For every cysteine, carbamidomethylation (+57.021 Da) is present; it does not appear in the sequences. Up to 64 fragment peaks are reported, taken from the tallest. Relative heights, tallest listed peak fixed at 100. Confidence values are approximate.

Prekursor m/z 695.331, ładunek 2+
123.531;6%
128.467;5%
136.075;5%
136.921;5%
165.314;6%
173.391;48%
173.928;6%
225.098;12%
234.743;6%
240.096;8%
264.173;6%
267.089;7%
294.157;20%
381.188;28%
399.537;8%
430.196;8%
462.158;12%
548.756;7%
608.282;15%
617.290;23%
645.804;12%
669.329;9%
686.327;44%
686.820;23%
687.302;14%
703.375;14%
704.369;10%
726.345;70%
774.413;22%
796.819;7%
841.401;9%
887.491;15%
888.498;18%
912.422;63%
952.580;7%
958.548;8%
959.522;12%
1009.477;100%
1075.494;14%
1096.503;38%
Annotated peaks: 841.401 [y6], 912.422 [y7], 1009.477 [y8], 1096.503 [y9], 548.756 [y9²⁺], 617.290 [y10²⁺], 645.804 [y11²⁺], 294.157 [b3], 381.188 [b4], 608.282 [b11²⁺], 686.327 [prec-H2O²⁺], 686.820 [prec-NH3²⁺], 225.098 [internal-HS]
Peptide call: VGHSPAFFDEQR
Reliability: very strong, 99%
PTMs: none; Backbone bonds with an ion: 7 of 11; Protein: Glutamate--tRNA ligase (gltX, A0A0D8FW12); Protein positions: 289-300; Taxon: Ferrimicrobium acidiphilum; Residues the ladder does not order: F7-Q11

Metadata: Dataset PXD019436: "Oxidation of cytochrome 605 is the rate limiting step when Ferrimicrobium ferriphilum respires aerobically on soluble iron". The sample originates from Ferrimicrobium acidiphilum DSM 19497. The sample: run type: fraction series; strain: DSM 19497; material: cells; fraction: basic reverse phase fraction 07. The digesting enzyme was trypsin. Instrument: Orbitrap Fusion; fragmentation: HCD.